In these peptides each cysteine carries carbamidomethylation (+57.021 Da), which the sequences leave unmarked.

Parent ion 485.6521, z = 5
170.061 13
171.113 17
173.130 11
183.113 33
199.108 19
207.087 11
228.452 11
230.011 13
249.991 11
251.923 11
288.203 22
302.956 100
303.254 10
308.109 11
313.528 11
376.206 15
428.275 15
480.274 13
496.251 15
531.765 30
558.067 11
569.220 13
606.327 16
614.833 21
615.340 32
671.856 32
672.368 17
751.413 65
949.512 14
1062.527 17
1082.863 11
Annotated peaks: 751.41 -> y(7); 376.21 -> y(7)++; 949.51 -> y(9); 672.37 -> b(7); 496.25 -> b(10)++; 1062.53 -> b(11); 531.77 -> b(11)++
Shortlist: {"KGSKVGDFGDAINWPTPGEIAHK": "60%", "something else": "40%"}

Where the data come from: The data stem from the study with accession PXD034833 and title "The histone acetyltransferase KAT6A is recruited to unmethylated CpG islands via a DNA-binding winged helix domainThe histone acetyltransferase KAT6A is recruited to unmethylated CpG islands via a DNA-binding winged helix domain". The sample was obtained from Homo sapiens. Recorded for this sample: strain: HEK293; material: cells; extract: FLAG immunoprecipitation. Peptides were produced with trypsin as the protease. MS instrument: Q Exactive HF | fragmentation: HCD.